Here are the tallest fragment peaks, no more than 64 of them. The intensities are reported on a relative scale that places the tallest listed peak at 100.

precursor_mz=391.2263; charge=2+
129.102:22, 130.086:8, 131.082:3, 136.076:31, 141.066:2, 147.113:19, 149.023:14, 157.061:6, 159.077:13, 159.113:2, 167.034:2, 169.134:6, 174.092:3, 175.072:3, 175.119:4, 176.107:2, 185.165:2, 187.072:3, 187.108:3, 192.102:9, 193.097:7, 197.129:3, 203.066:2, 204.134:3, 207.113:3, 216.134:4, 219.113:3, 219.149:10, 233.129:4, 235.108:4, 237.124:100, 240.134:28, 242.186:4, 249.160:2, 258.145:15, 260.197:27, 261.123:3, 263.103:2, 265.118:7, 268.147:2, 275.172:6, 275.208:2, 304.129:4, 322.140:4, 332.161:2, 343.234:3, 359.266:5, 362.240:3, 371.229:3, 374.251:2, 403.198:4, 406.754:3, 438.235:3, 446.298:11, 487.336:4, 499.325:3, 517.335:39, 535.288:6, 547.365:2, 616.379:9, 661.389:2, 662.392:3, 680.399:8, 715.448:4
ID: TYASVLK [99%]
Modifications: none; Formula: C36H60N8O11; Theoretical neutral mass: 780.4382 Da; Error: -0.1 ppm; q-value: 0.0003; Measured neutral mass: 780.438 Da; Residues the ladder does not order: none
Peak labels: 237.124 -> a2; 517.335 -> y5; 136.076 -> Y immonium; 240.134 -> int. ASV-H2O; 260.197 -> y2; 129.102 -> y1-H2O; 147.113 -> y1; 258.145 -> int. ASV; 159.077 -> int. AS; 446.298 -> y4; 680.399 -> y6; 130.086 -> y1-NH3; 265.118 -> b2; 359.266 -> y3; 235.108 -> int. YA; 242.186 -> y2-H2O; 304.129 -> int. YAS-H2O; 322.140 -> int. YAS; 207.113 -> int. YA-CO; 371.229 -> int. ASVL; 187.108 -> int. SV; 499.325 -> y5-H2O; 131.082 -> int. AS-CO; 662.392 -> y6-H2O; 141.066 -> int. AS-H2O; 159.113 -> int. SV-CO

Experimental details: Organisms in this study: Sulfurospirillum multivorans and Sulfurospirillum cavolei NBRC 109482. Experimental condition: material: cells; extract: crude extract, short SDS gel cleanup. Cleavage enzyme: trypsin. These are HCD spectra acquired on Orbitrap Fusion.